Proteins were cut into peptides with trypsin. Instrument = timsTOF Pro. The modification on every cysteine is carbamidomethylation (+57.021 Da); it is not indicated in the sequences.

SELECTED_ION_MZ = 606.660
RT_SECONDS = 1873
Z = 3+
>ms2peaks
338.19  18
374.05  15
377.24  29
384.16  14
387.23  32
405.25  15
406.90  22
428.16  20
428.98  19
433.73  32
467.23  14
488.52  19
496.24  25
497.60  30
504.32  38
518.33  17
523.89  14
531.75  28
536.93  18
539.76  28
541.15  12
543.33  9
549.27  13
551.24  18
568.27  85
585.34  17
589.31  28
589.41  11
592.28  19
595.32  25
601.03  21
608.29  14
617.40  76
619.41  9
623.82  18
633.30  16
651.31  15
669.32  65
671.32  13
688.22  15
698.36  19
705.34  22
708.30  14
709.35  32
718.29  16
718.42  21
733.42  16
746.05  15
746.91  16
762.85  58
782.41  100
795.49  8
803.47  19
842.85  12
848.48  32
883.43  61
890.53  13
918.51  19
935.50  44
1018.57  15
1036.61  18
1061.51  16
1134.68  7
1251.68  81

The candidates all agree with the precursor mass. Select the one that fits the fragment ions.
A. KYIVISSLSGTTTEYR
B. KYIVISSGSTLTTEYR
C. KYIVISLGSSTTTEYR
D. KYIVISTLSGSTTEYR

Candidate B. Looking at matched b and y ions, we get 7 for A, 9 for B, 7 for C and 7 for D.

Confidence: 0.99
Fragment matches: {"338.19": "y2", "467.23": "y3", "568.27": "y4", "669.32": "y5", "782.41": "y6", "405.25": "b3", "504.32": "b4", "617.40": "b5", "848.48": "b8", "551.24": "y4-NH3", "651.31": "y5-H2O", "433.73": "y7-NH3++", "549.27": "y10-NH3++", "592.28": "y11-H2O++", "698.36": "y13-H2O++", "387.23": "b7-H2O++", "918.51": "b9-NH3", "1018.57": "b10-H2O", "589.41": "a5"}